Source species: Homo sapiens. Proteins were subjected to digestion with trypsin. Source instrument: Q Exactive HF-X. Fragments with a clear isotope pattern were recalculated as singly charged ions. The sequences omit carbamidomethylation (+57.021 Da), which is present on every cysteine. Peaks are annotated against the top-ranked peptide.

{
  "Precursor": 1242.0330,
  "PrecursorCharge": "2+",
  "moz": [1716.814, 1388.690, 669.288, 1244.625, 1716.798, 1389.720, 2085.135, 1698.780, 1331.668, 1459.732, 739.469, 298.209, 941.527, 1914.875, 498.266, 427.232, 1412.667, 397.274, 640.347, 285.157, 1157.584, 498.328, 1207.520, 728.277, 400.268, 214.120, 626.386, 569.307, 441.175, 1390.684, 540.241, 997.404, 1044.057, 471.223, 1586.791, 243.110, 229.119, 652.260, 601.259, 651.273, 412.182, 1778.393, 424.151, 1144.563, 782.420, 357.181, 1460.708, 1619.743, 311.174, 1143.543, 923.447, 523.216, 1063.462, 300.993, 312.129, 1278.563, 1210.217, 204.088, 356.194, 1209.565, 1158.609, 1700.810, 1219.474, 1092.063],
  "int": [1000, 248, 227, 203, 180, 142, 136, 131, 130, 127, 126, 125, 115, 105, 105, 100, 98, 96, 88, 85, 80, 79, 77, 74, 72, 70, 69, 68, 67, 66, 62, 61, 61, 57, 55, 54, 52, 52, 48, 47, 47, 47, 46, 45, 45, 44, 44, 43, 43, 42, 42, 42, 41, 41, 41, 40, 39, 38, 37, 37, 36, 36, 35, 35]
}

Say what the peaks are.
* 298.209 = y(2)
* 397.274 = y(3)
* 498.328 = y(4)
* 626.386 = y(5)
* 739.469 = y(6)
* 941.527 = y(8)
* 1157.584 = y(10)
* 1244.625 = y(11)
* 1331.668 = y(12)
* 1388.690 = y(13)
* 1459.732 = y(14)
* 1619.743 = y(15)
* 1716.798 = y(16)
* 229.119 = b(2)
* 357.181 = b(3)
* 471.223 = b(4)
* 1698.780 = y(16)-H2O
* 1914.875 = y(18)-H3PO4
* 540.241 = b(5)-H3PO4
* 669.288 = b(6)-H3PO4
* 997.404 = b(9)-H3PO4
* 243.110 = internal-QN

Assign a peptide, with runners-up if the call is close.
VEQNS(ph)EPCAGSSSESDLQTVFK(+4) 99%

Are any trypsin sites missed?
No, none.

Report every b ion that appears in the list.
b2, b3 and b4.

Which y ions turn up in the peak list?
y2, y3, y4, y5, y6, y8, y10, y11, y12, y13, y14, y15 and y16.